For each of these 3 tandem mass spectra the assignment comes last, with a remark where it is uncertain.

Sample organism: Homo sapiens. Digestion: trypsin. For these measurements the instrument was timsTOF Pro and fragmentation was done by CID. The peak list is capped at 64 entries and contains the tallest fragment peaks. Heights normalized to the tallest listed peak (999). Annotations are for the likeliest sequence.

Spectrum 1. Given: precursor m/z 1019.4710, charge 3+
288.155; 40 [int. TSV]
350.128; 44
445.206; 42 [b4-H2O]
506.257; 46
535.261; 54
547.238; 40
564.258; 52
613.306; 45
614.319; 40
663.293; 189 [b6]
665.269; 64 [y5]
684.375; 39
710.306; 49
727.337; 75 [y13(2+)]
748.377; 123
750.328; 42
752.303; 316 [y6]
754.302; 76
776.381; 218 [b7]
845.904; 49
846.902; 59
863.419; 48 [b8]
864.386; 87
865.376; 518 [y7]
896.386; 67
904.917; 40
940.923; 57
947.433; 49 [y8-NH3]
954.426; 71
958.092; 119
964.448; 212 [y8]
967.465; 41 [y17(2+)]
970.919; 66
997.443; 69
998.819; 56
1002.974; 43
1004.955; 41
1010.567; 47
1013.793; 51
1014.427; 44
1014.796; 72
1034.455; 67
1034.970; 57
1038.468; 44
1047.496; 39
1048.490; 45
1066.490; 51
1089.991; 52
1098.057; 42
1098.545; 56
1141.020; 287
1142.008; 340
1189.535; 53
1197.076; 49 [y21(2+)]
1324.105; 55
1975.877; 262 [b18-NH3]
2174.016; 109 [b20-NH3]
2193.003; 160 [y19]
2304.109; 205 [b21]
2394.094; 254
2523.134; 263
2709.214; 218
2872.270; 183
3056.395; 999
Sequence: ALYDAELSQMQ(deam)THISDTSVVLSM(ox)DNNR isolated at M+1
Certainty: low, 50%
Runners-up: ALYDAELSQ(deam)MQ(deam)THISDTSVVLSM(ox)DNNR, very low, 25%; ALYDAELSQ(deam)MQTHISDTSVVLSM(ox)DNNR isolated at M+1, very low, 10%
Deamidation and a 13C precursor both add about 1 Da.

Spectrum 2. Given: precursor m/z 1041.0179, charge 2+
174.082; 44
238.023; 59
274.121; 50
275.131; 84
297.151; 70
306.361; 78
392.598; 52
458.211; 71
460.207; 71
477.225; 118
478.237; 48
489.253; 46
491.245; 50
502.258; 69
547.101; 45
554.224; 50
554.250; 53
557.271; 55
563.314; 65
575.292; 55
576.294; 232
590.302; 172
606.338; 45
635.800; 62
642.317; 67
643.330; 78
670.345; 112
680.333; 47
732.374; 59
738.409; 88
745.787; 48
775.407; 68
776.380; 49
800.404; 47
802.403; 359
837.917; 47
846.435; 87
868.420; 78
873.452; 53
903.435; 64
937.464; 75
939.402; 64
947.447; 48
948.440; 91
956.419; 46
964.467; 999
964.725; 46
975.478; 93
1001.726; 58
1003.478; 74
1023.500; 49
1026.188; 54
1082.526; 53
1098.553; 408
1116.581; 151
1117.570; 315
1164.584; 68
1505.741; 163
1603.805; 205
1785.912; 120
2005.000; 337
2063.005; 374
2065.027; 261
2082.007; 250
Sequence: no reliable match

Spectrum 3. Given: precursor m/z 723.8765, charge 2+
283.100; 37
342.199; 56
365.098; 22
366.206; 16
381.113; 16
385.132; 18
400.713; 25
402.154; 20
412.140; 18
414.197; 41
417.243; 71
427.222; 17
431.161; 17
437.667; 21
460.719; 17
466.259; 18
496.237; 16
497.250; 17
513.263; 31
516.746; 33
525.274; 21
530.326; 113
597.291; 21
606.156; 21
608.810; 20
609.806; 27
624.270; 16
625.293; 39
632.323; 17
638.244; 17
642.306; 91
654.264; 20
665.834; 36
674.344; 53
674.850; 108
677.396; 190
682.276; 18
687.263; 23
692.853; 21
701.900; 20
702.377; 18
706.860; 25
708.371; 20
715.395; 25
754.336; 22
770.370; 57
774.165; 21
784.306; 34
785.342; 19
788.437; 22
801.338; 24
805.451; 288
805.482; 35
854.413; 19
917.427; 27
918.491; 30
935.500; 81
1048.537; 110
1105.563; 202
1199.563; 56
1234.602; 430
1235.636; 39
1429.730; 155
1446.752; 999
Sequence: no reliable match